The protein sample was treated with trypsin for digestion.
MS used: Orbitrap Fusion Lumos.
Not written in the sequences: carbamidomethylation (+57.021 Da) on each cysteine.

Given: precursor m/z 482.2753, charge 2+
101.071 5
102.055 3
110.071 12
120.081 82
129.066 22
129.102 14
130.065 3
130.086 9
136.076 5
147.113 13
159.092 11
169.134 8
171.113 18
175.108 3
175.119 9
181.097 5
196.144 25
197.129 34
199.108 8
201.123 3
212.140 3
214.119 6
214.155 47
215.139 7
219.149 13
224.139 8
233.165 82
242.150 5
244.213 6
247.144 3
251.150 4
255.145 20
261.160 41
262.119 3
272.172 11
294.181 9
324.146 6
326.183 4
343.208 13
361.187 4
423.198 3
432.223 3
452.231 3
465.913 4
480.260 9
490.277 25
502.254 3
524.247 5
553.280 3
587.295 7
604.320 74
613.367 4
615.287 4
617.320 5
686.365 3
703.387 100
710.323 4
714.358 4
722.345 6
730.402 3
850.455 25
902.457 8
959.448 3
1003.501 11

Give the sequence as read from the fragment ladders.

The precursor, m/z 482.2753 with charge state 2+, has neutral mass 962.536 Da.

Stepping through the y ions from the C-terminus, beginning from water plus a proton (19.018):
y1 175.119: +156.101 = R
y2 272.172: +97.053 = P
y3 343.208: +71.036 = A
y4 490.277: +147.069 = F
y5 604.320: +114.043 = N
y6 703.387: +99.067 = V
y7 850.455: +147.068 = F
From the final y ion to the full peptide (MH+): 113.09 = L/I

Matched to LFVNFAPR, 962.534 Da calc. Note that the steps do not separate L from I.

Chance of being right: 0.99
Fragment matches:
ion	m/z
immonium F	120.081
y1	175.119
int. VN	214.119
int. FV-CO	219.149
a2	233.165
int. FV	247.144
y2-NH3	255.145
b2	261.160
int. NF	262.119
y2	272.172
y3-NH3	326.183
y3	343.208
int. FVN	361.187
int. VNFA	432.223
y4	490.277
y5-NH3	587.295
y5	604.320
y6-NH3	686.365
y6	703.387
y7	850.455